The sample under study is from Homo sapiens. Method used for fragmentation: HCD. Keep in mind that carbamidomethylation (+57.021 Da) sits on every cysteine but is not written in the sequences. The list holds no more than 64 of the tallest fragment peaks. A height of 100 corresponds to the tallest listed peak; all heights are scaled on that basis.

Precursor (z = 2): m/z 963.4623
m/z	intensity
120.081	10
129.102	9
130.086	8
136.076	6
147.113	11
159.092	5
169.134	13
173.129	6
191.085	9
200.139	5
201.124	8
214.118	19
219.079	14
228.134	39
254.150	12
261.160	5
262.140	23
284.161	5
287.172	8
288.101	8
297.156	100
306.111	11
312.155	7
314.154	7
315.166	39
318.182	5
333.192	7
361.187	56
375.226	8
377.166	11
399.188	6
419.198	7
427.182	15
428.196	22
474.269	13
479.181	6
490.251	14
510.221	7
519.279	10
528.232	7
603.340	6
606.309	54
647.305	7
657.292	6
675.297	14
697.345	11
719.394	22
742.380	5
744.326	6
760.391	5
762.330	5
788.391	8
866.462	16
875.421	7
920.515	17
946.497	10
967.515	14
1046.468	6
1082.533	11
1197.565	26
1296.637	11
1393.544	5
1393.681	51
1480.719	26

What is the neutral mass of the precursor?
Applying (m/z − 1.00728) × 2 yields 1924.910 Da.

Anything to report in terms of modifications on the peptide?
Yes: carbamylation on the N-terminus.

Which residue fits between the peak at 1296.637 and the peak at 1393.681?
A residue mass of 97.053, that of proline (P), matches the observed gap of 97.044.

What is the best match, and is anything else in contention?
(+43.01)-ALSMSPVDDTFISGSLDK (confidence 99%)

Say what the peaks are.
120.081  imm(F)
129.102  y(1)-H2O
130.086  y(1)-NH3
147.113  y(1)
173.129  internal-LS-CO
191.085  internal-SM-CO
200.139  a(2)
201.124  internal-LS
219.079  internal-SM
228.134  b(2)
261.160  internal-FI
262.140  y(2)
284.161  internal-SPV
287.172  a(3)
288.101  internal-SMS-H2O
297.156  b(3)-H2O
306.111  internal-SMS
312.155  internal-PVD
315.166  b(3)
375.226  y(3)
399.188  internal-SPVD
419.198  internal-LSMS
427.182  internal-PVDD
428.196  b(4)-H2O
479.181  internal-DDTF
519.279  y(5)
528.232  internal-PVDDT
606.309  y(6)
675.297  internal-PVDDTF
697.345  y(13)++
719.394  y(7)
866.462  y(8)
967.515  y(9)
1082.533  y(10)
1197.565  y(11)
1296.637  y(12)
1393.681  y(13)
1480.719  y(14)